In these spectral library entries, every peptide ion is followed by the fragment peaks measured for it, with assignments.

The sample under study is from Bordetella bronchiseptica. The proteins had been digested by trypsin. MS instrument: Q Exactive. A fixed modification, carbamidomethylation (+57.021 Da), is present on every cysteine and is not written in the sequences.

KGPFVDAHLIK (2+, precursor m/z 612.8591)
101.072	13	?
101.108	7	a1+
104.530	5	?
104.537	6	?
110.072	90	imm(H)
112.087	5	?
115.087	4	?
120.081	76	imm(F)
127.087	20	?
129.066	4	?
129.103	100	y1-H2O+
129.112	5	?
130.087	42	y1-NH3+
136.076	38	?
138.066	4	?
141.103	4	?
143.118	21	?
147.113	76	y1+
155.082	49	?
166.061	7	?
168.113	4	b2-H2O+
171.076	5	?
171.113	7	?
175.119	21	?
177.103	46	?
185.129	4	?
186.124	7	b2+
187.145	8	?
197.128	4	?
199.181	7	?
200.103	7	?
200.139	4	?
205.098	7	?
209.103	8	?
210.124	6	?
215.140	5	?
217.133	17	?
218.150	23	?
232.140	12	?
238.119	6	?
242.186	5	y2-H2O+
244.093	6	?
245.128	10	?
251.151	7	?
260.197	19	y2+
283.145	4	?
302.117	19	?
302.150	6	?
322.187	10	internal AHL
324.129	5	internal DAH
331.235	13	?
344.196	4	internal PFV
373.282	7	y3+
388.148	5	?
412.725	11	?
418.150	4	?
423.199	5	internal VDAH
426.723	34	b8++
437.214	5	internal DAHL
446.260	10	?
459.226	6	internal PFVD
469.268	4	?
478.249	15	?
483.266	5	b9++
501.224	5	?
510.243	26	?
510.338	6	y4+
520.304	5	y9++
520.797	4	?
536.286	5	?
574.226	5	?
581.376	15	y5+
625.261	10	?
631.343	10	?
644.340	10	b6+
683.346	5	?
689.253	12	?
696.399	10	y6+
715.379	22	b7+
718.374	26	?
724.342	9	?
780.401	8	?
795.475	15	y7+
801.414	6	?
809.424	5	?
817.401	7	?
824.432	4	?
837.426	9	?
852.441	28	b8+
858.433	22	?
865.406	6	?
922.429	22	?
942.541	11	y8+
950.519	4	?
955.492	12	?
965.513	12	b9+
1019.481	6	?
1039.594	7	y9+
1096.624	17	y10+
1097.613	7	?
Conf.: confident

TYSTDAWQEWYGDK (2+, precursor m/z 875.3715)
101.071	10	imm(Q)
107.050	1	?
110.072	6	?
120.081	4	?
129.102	11	y1-H2O+
130.065	6	?
130.086	6	y1-NH3+
132.081	1	?
135.067	1	?
136.076	24	imm(Y)
139.086	2	?
143.081	2	?
147.113	13	y1+
157.134	2	?
159.091	12	imm(W)
161.092	2	internal ST-CO
167.081	2	?
169.097	1	?
170.060	2	?
171.076	6	internal ST-H2O
174.091	3	?
175.119	5	?
185.128	2	?
187.144	2	?
189.087	2	internal ST
192.102	6	?
193.096	4	internal YG-CO
215.139	2	?
217.082	2	internal TD
219.112	2	?
221.091	1	internal YG
227.103	2	?
229.117	2	?
237.123	100	a2+
242.148	1	?
251.103	1	internal YS
258.108	3	internal QE
262.139	5	y2+
265.118	23	b2+
286.103	5	internal STD-H2O
288.116	2	internal TDA
298.117	2	internal EW-H2O
300.154	2	?
301.127	1	?
304.114	5	internal STD
313.152	1	?
313.187	18	?
315.145	3	internal WQ
316.127	3	internal EW
319.161	14	y3+
334.139	6	b3-H2O+
336.119	2	internal YGD
339.129	1	?
352.150	5	b3+
357.140	2	?
360.144	1	?
373.146	1	?
375.151	3	internal STDA
386.181	1	internal AWQ
414.244	5	?
440.176	1	?
444.187	4	internal WQE
458.186	1	?
482.224	18	y4+
482.290	1	?
501.200	2	?
515.228	1	?
522.200	2	internal WYGD
533.235	1	?
550.213	3	b5-H2O+
552.312	3	?
557.254	1	?
561.230	2	?
603.242	2	?
621.256	2	b6-H2O+
630.256	3	?
656.322	1	?
665.399	3	?
668.303	13	y5+
689.287	2	?
731.298	2	?
779.329	3	y6-H2O+
797.344	10	y6+
818.324	1	?
907.393	2	y7-H2O+
908.375	6	y7-NH3+
921.959	1	?
925.403	9	y7+
950.463	2	?
1040.477	1	?
1111.484	11	y8+
1113.505	2	?
1121.547	2	?
1122.545	2	?
1182.518	7	y9+
1184.512	1	?
1297.552	5	y10+
1398.597	4	y11+
1468.601	2	y12-NH3+
1485.622	10	y12+
Conf.: confident

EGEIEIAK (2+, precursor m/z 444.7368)
101.071	4	?
101.108	3	imm(K)
102.055	55	a1+
104.581	3	?
104.587	7	?
110.072	25	?
112.087	4	?
113.071	4	?
115.087	10	?
116.071	8	?
119.049	5	?
120.081	16	?
127.087	4	?
129.066	8	?
129.093	5	?
129.102	60	y1-H2O+
130.050	14	?
130.065	4	?
130.087	31	y1-NH3+
136.076	77	?
141.066	14	?
143.081	5	?
143.118	9	?
147.113	55	y1+
155.082	4	?
157.134	9	?
158.093	7	?
159.076	8	a2+
159.092	5	?
169.061	23	b2-H2O+
169.098	4	?
169.133	5	?
170.061	3	?
170.092	13	?
171.112	6	?
173.092	8	?
173.128	5	?
175.119	28	?
180.102	24	?
185.129	9	?
185.165	100	?
186.124	6	?
187.071	11	b2+
187.087	3	?
187.107	3	?
187.144	8	?
197.128	27	?
200.139	13	y2-H2O+
201.087	4	?
201.124	6	y2-NH3+
204.134	3	?
211.142	3	?
213.160	88	?
215.140	18	?
218.096	5	?
218.150	67	y2+
225.123	6	?
233.113	49	?
243.134	28	?
244.093	4	?
249.159	10	?
251.104	3	?
255.147	5	?
270.108	7	?
279.096	4	?
283.176	3	?
288.203	14	?
297.123	3	?
298.103	9	b3-H2O+
301.187	13	?
312.229	4	?
331.235	22	y3+
333.176	6	?
354.164	4	?
356.218	5	internal IEI
359.027	7	?
365.182	17	?
366.181	3	?
383.193	8	?
394.126	6	?
411.188	3	b4-H2O+
418.352	4	?
442.269	18	y4-H2O+
456.260	4	?
457.261	5	?
460.277	36	y4+
527.288	4	?
560.311	5	?
573.364	17	y5+
584.332	3	?
611.266	5	?
617.356	3	?
628.342	17	?
640.373	4	?
641.379	6	?
675.342	9	?
676.337	5	?
684.401	4	?
694.292	3	?
702.404	4	y6+
Conf.: confident

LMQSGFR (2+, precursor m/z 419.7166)
101.071	15	imm(Q)
101.108	2	?
102.055	2	?
104.053	18	imm(M)
104.608	2	?
104.614	2	?
110.072	48	?
112.087	8	imm(R-NH3)
113.071	4	?
115.087	8	?
116.071	4	?
120.081	23	imm(F)
124.112	13	?
129.093	3	?
129.103	35	?
130.087	38	?
136.076	6	?
141.066	4	?
143.118	4	?
147.102	2	?
147.113	29	?
149.074	4	?
157.108	2	y1-H2O+
157.134	3	?
158.093	18	y1-NH3+
169.061	3	?
169.134	100	?
171.075	2	?
172.116	3	?
175.119	31	y1+
177.102	4	?
181.109	6	?
183.113	3	?
183.149	7	?
185.165	26	?
186.087	9	?
192.077	2	?
195.113	2	?
197.128	3	?
198.087	4	?
209.104	16	?
212.139	2	?
213.087	2	?
213.160	4	?
216.099	3	?
217.137	47	a2+
228.105	3	?
228.134	7	?
240.098	3	?
245.132	5	b2+
255.145	4	?
260.107	4	?
260.197	8	?
262.129	2	?
272.172	3	?
276.168	6	?
280.140	5	?
288.650	7	y5-H2O++
299.170	3	?
305.160	5	y2-NH3+
322.186	2	y2+
352.162	2	?
352.198	10	?
359.237	2	?
362.182	4	y3-NH3+
366.189	2	?
369.188	22	?
369.226	11	?
375.165	2	?
377.157	2	?
379.209	10	y3+
387.200	2	?
394.185	4	?
395.720	9	?
422.213	2	?
432.191	2	?
449.215	9	y4-NH3+
465.218	2	?
466.241	40	y4+
483.270	10	?
496.251	3	?
516.257	2	?
551.331	32	?
559.263	4	?
576.289	13	y5-H2O+
577.275	18	y5-NH3+
578.270	3	?
579.327	36	?
582.337	12	?
594.300	60	y5+
628.342	3	?
653.373	32	?
664.416	25	?
692.409	13	?
708.328	2	?
709.450	2	?
710.428	3	?
725.341	26	y6+
790.431	16	?
861.469	5	?
Conf.: confident

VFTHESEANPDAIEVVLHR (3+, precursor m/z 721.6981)
101.071	17	?
102.055	30	imm(E)
104.377	27	?
104.384	17	?
106.311	8	?
110.072	100	imm(H)
110.913	7	?
112.087	11	imm(R-NH3)
115.087	23	?
120.081	57	imm(F)
129.103	72	?
130.065	11	?
130.087	20	?
136.076	59	?
141.103	9	?
143.082	15	?
143.118	11	?
147.113	13	?
155.082	9	?
156.077	11	?
157.134	12	?
158.093	11	y1-NH3+
159.091	14	?
169.134	10	?
171.113	16	?
173.092	10	?
175.119	79	y1+
183.114	9	?
183.149	14	?
185.091	10	?
185.129	10	?
186.088	13	?
193.109	12	?
197.129	10	?
201.124	20	?
212.102	11	?
213.087	51	?
215.139	13	?
226.120	9	?
239.115	15	?
240.136	9	?
243.110	10	?
253.092	19	?
282.182	9	?
284.125	30	internal PDA
288.204	17	?
312.175	14	y2+
343.164	8	?
417.540	14	?
425.263	14	y3+
520.251	9	?
524.331	21	y4+
614.295	11	b5+
623.403	45	y5+
650.291	11	?
699.411	13	?
752.440	55	y6+
830.355	12	b7+
850.428	14	?
865.535	18	y7+
887.449	10	?
902.425	11	?
936.558	18	y8+
1015.471	34	?
1016.501	17	?
1148.628	22	y10+
Conf.: confident